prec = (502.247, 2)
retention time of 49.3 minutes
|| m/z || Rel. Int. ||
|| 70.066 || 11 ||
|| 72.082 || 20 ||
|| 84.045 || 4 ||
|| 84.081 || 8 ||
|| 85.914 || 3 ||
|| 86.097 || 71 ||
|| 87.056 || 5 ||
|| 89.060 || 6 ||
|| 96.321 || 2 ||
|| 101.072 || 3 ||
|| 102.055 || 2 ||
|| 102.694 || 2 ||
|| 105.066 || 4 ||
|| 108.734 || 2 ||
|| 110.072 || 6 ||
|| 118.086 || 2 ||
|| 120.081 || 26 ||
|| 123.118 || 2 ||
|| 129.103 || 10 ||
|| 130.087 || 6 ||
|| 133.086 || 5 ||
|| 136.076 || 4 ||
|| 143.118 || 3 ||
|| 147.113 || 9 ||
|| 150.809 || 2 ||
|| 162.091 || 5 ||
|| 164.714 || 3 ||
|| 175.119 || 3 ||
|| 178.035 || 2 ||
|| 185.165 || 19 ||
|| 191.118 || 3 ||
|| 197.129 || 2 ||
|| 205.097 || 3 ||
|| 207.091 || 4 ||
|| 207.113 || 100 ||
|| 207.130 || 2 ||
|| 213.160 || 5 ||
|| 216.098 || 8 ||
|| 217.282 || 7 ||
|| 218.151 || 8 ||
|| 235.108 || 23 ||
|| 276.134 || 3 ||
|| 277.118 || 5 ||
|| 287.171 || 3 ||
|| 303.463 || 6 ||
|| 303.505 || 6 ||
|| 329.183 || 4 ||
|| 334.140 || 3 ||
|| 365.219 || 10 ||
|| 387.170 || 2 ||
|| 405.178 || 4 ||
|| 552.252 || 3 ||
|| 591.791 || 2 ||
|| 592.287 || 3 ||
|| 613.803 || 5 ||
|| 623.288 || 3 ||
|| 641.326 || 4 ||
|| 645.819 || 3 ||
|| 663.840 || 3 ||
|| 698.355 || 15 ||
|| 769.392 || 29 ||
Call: SFAGFEFAK
Assignment confidence: near certain
Runners-up: none in contention
Chemical formula: C49H66N10O13 | Matched intensity: 52% | Protein: Protein DEK (Dek, Q8T0D3) | Position in protein: 268-276 | Precursor neutral mass: 1002.479 Da | Stretches of unproven order: S1-F2, F5-E6
Assignments:
  147.113 y1
  218.151 y2
  365.219 y3
  641.326 y5
  698.355 y6
  769.392 y7
  235.108 b2
  129.103 y1-18
  130.087 y1-17
  207.113 a2
  205.097 internal-GF
  276.134 internal-FAG
  277.118 internal-FE
  334.140 internal-GFE
  405.178 internal-AGFE
  84.045 immonium E-18
  84.081 immonium K-17
  102.055 immonium E
  120.081 immonium F

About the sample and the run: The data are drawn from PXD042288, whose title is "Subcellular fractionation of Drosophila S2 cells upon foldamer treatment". Species of origin: Drosophila melanogaster. Sample conditions: material: cultured cells; medium: Schneider's Drosophila medium; time: 48 h. Protease for the digest: trypsin. Recorded with HCD fragmentation (instrument: Q Exactive HF).